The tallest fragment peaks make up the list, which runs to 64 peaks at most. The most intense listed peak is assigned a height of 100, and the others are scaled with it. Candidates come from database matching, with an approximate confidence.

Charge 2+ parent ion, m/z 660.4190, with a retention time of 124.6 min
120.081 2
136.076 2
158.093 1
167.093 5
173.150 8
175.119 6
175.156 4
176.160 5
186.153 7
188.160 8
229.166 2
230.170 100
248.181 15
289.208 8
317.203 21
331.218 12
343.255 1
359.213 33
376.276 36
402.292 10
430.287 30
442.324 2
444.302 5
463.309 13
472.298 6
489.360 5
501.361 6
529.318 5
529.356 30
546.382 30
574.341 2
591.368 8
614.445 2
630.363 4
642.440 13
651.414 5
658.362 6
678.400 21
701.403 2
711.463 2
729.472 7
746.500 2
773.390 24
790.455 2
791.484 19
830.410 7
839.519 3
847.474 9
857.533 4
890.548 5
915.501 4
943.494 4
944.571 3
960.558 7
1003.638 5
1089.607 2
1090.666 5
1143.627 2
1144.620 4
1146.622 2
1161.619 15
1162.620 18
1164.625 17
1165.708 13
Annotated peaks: 376.276 [y1] | 463.309 [y2] | 591.368 [y3] | 678.400 [y4] | 791.484 [y5] | 890.548 [y6] | 1003.638 [y7] | 317.203 [b1] | 430.287 [b2] | 529.356 [b3] | 642.440 [b4] | 729.472 [b5] | 857.533 [b6] | 944.571 [b7] | 574.341 [y3-17] | 711.463 [b5-18] | 839.519 [b6-18] | 289.208 [a1] | 402.292 [a2] | 501.361 [a3] | 614.445 [a4] | 651.414 [precursor-18^2] | 230.170 [tag ion]
Best match: [TMT6plex]-SLVLSQSK[TMT6plex] - 0.99
Mods: a TMT 6/10/11-plex tag on the N-terminus and a TMT 6/10/11-plex tag on K8; Mass error: +0.6 ppm; Matched intensity: 53%; Protein match: Semaphorin-4C (SEMA4C, Q9C0C4); Residues: 474-481; Observed mass: 1318.823 Da

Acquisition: Material from Homo sapiens was analysed. enzyme=trypsin. The mass spectrometer used was Q Exactive, with HCD as the fragmentation method.